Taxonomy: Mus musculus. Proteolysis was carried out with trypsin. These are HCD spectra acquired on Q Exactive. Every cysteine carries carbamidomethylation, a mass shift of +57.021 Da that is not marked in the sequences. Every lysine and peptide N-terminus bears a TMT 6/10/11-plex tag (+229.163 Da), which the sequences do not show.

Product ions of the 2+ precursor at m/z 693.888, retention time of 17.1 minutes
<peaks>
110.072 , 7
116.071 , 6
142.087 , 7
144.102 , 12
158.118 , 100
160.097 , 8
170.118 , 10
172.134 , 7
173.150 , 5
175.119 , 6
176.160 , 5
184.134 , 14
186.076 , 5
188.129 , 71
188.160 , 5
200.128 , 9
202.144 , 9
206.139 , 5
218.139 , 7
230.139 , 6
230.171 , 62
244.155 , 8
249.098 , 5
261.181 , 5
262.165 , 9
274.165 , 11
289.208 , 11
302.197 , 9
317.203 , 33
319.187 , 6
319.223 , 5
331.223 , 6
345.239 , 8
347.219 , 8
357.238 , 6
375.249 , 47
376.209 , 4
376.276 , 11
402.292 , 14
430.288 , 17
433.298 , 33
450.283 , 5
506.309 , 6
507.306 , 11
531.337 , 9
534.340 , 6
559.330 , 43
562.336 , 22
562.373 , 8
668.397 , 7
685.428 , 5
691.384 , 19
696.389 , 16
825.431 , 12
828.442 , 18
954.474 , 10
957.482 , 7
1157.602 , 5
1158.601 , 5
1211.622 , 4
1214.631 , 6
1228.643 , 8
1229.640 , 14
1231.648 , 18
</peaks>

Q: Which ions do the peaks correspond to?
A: immonium H (110.072); tag ion (230.171); a1 (289.208); b1 (317.203); y1 (376.276); a2 (402.292); b2 (430.288); y2 (433.298); a3 (531.337); b3 (559.330); y3 (562.336); a4 (668.397); y4 (691.384); b4 (696.389); b5 (825.431); y5 (828.442); b6 (954.474); y6 (957.482)

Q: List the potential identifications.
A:
- SLEHEEGK [firm, 99%]

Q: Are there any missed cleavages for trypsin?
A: No site was missed.

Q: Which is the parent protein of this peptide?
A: Myosin-2 (Myh2, G3UW82), residues 1557 to 1564; it is shared, with other genes numbering 5.

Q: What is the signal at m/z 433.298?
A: m/z 433.298 is y2: the last 2 residues (GK), charge 1+.